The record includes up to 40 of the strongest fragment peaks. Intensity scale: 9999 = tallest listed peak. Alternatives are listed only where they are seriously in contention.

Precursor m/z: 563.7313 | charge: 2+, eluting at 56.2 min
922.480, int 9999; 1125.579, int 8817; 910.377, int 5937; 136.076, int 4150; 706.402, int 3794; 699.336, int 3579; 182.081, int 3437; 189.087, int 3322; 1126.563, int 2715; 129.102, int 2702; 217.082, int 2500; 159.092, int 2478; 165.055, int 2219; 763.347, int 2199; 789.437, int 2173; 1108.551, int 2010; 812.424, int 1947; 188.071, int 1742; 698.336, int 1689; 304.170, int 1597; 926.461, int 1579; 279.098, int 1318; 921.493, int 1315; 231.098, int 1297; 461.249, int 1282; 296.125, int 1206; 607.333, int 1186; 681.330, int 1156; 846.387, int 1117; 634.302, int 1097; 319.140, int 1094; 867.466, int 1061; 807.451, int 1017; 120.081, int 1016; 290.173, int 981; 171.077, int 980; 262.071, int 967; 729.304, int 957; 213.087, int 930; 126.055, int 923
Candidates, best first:
#1 SEM[+15.9949]EMAHLY [0.98]
PTMs: oxidation on M3; Calculated monoisotopic mass: 1125.4471 Da; Precursor mass error: +0.9 ppm; Share of listed intensity explained: 26%; Backbone bonds with an ion: 4 of 8; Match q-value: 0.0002; Protein: Mitochondrial import receptor subunit TOM70 (TOMM70, O94826); Species: Homo sapiens; Observed mass: 1125.448 Da; Order not shown by the fragments: S1-E2, M5-L8
Interpreted peaks: 136.076 imm Y | 182.081 y1 | 189.087 a2 | 217.082 b2 | 634.302 y5 | 763.347 y6 | 846.387 y7-CH4SO | 910.377 y7

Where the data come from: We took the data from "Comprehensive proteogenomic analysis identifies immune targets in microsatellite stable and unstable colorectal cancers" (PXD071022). Sample: Homo sapiens. Experimental condition: material: primary tumor tissue (large intestine); clinical group: colorectal adenocarcinoma; extract: HLA class I peptides (W6/32 immunoprecipitation). No digest: the peptides were measured without adding a protease. The instrument was Orbitrap Ascend.